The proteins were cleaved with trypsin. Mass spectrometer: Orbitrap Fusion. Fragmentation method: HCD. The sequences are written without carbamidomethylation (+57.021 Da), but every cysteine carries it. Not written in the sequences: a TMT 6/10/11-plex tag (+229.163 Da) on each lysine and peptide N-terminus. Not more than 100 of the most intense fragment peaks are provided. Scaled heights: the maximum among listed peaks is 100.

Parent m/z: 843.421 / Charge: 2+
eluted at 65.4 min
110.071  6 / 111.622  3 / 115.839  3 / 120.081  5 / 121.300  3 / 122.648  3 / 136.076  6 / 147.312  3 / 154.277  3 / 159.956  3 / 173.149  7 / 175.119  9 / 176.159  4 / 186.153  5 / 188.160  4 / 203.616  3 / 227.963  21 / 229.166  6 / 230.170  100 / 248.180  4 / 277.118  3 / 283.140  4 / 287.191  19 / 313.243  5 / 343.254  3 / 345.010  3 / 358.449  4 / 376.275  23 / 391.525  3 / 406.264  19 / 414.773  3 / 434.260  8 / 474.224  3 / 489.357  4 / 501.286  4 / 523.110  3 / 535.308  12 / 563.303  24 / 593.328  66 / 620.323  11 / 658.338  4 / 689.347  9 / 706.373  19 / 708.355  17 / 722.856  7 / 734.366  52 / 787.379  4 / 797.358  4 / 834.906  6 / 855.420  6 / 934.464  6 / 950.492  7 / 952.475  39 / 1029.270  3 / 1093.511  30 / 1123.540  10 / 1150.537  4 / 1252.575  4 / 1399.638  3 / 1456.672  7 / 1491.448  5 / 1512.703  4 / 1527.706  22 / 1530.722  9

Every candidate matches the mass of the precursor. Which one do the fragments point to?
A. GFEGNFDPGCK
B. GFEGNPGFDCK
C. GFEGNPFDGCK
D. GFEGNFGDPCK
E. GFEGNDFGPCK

GFEGNPFDGCK, candidate C.

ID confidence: 0.99
Peak labels:
ion	m/z
F immonium	120.08
tag ion	230.17
int. FE	277.12
b1	287.19
y1	376.28
a2	406.26
b2	434.26
a3	535.31
b3	563.30
y3	593.33
b4	620.32
a5	706.37
y4	708.36
b5	734.37
precursor-NH3^2	834.91
y5	855.42
y6-H2O	934.46
y6	952.48
b8	1093.51
y8	1123.54
b9	1150.54
y9	1252.58
y10	1399.64